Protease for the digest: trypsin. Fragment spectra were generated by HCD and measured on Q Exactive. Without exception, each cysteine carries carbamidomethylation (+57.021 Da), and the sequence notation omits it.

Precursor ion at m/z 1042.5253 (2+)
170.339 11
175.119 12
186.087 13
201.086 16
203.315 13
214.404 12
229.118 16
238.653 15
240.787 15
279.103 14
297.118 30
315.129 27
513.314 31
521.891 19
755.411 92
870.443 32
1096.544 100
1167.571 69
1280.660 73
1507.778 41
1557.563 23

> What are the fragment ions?
  1096.544 y10
  755.411 y7
  1280.660 y12
  1167.571 y11
  1507.778 y15
  870.443 y8
  513.314 y4
  297.118 b3-H2O
  315.129 b3
  201.086 b2
  186.087 internal AN
  175.119 y1

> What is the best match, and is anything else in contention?
- EANVYGAVLAPEDGGQPIQR (prob. 0.99)

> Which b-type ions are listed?
b2 and b3.